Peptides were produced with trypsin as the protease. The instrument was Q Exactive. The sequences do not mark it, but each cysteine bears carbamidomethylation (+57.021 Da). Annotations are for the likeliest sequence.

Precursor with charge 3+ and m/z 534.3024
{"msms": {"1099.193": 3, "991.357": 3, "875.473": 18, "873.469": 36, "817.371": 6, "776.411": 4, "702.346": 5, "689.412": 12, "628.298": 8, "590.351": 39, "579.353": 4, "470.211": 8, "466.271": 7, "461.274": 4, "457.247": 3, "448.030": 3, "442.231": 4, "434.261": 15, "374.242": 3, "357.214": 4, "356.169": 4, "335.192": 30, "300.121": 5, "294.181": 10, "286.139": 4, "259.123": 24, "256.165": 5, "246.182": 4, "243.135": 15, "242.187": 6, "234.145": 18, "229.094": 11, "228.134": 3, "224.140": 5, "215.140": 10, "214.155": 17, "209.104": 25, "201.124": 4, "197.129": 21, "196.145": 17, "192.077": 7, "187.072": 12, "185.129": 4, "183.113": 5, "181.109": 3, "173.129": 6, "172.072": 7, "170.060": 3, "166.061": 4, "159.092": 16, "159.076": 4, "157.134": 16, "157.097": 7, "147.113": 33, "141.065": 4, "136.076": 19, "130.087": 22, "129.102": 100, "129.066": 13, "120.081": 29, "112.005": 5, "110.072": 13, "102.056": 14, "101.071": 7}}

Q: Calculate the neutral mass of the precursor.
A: The m/z less the proton mass (1.00728), all multiplied by 3, is 1599.885 Da.

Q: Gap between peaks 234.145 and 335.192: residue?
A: A gap of 101.047 fits threonine (T), residue mass 101.048.

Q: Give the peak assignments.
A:
mz,ion
147.113,y1
234.145,y2
335.192,y3
434.261,y4
590.351,y6
185.129,b2
129.102,y1-H2O
130.087,y1-NH3
157.134,a2
228.134,int(GGL)
229.094,int(NGG)
256.165,int(VGV)
286.139,int(VGE)
357.214,int(GVVT)
102.056,immonium E

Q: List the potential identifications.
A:
1) ALNGGLTVGEVGVVTSK: firm
Likely co-fragmented peptide: AHFNWQDTGSYFK/3 at m/z 534.25, with b2 209.104, y2 294.181, b3 356.169, y3 457.247, b4 470.211, y6 702.346, y7 817.371